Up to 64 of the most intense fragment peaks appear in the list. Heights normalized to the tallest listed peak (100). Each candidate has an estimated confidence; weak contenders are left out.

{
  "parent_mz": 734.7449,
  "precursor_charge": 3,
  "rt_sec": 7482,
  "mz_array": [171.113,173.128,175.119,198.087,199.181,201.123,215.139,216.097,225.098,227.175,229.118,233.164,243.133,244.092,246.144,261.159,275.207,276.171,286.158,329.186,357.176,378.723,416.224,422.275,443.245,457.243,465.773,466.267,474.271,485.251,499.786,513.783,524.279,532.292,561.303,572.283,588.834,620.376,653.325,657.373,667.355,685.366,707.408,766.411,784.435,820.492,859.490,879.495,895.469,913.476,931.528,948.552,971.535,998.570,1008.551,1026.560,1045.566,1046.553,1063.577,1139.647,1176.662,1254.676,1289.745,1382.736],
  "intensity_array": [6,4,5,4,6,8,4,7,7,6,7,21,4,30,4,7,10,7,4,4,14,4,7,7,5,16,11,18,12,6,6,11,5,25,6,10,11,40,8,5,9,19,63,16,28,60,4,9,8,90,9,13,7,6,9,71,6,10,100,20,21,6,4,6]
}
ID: FLSHSLVELLN(deam)QISPTFKK
Confidence: 99%
Modified residues: deamidation on N11
Monoisotopic mass: 2201.2096 Da
Precursor error: +1.5 ppm
Bond coverage: 14 of 18
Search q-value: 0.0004
Measured neutral mass: 2201.213 Da
Residues whose order the peaks leave open: F1-L2, S3-H4, P15-T16
Annotated peaks:
m/z 173.128: internal LS-CO
m/z 199.181: internal LL-CO
m/z 201.123: internal LS
m/z 215.139: internal EL-CO
m/z 216.097: internal N(deam)Q-CO
m/z 225.098: internal SH
m/z 227.175: internal LL
m/z 229.118: internal VE
m/z 233.164: a2
m/z 243.133: internal EL
m/z 244.092: internal N(deam)Q
m/z 261.159: b2
m/z 275.207: y2
m/z 276.171: internal FK
m/z 357.176: internal LN(deam)Q
m/z 422.275: y3
m/z 457.243: b8++
m/z 465.773: y8-H2O++
m/z 466.267: y8-NH3++
m/z 474.271: internal PTFK
m/z 485.251: b4
m/z 513.783: b9++
m/z 532.292: y9++
m/z 572.283: b5
m/z 588.834: y10++
m/z 620.376: y5
m/z 657.373: a6
m/z 667.355: b6-H2O
m/z 685.366: b6
m/z 707.408: y6
m/z 784.435: b7
m/z 820.492: y7
m/z 859.490: y15++
m/z 895.469: b8-H2O
m/z 913.476: b8
m/z 931.528: y8-NH3
m/z 948.552: y8
m/z 971.535: y17++
m/z 998.570: a9
m/z 1008.551: b9-H2O
m/z 1026.560: b9
m/z 1045.566: y9-H2O
m/z 1046.553: y9-NH3
m/z 1063.577: y9
m/z 1139.647: b10
m/z 1176.662: y10
m/z 1254.676: b11
m/z 1289.745: y11
m/z 1382.736: b12

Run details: Species in the dataset: Homo sapiens and Mus musculus. Cleavage enzyme: trypsin. Which instrument? Q Exactive.